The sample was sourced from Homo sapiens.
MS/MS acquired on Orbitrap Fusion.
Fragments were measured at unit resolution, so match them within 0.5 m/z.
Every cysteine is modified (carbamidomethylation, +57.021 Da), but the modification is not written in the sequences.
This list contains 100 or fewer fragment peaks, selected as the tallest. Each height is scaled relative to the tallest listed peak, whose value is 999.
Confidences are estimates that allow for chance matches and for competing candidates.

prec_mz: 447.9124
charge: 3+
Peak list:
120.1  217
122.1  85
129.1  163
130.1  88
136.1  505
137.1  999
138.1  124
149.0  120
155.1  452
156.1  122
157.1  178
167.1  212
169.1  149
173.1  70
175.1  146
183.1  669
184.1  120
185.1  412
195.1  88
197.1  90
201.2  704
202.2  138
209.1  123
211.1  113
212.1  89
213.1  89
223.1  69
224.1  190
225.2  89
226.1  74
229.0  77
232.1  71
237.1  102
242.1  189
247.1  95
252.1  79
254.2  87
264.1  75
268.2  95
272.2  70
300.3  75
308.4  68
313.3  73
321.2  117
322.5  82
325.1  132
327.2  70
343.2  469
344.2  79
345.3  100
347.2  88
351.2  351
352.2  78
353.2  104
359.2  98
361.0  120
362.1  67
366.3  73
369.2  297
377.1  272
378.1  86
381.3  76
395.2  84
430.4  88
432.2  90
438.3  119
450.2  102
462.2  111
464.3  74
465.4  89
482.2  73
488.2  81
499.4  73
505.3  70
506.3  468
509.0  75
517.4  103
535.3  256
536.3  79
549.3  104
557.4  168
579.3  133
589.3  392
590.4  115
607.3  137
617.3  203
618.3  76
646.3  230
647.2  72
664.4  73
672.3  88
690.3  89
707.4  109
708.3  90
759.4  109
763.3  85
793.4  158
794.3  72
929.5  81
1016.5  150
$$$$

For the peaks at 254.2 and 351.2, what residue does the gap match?
The two peaks differ by 97.0; this matches proline (P), residue mass 97.1.

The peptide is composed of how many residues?
12 amino acid residues.

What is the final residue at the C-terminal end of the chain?
Lysine [K].

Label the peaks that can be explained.
137.1 y1-H2O
155.1 y1
201.2 a2
229.0 b2
237.1 y2-NH3
254.2 y2
268.2 y5++
351.2 y3
352.2 y3 13C
395.2 b4-H2O or b7-H2O++
438.3 y4
465.4 y8++
509.0 y9++
535.3 y5
536.3 y5 13C
549.3 b5
557.4 y10++
607.3 y11++
664.4 y6
793.4 y7
794.3 y7 13C
929.5 y8
1016.5 y9

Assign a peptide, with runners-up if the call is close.
1. EVPSK[+8.0142]EEPSPVK[+8.0142] 99%

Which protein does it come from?
Microtubule-associated protein 1B (MAP1B, P46821), residues 606 to 617.

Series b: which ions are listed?
b2 and b5.

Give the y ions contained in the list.
y1, y2, y3, y4, y5, y6, y7, y8, y9, y10 and y11.

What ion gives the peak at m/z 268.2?
That peak, m/z 268.2, is y5++: the last 5 residues (PSPVK), charge 2+.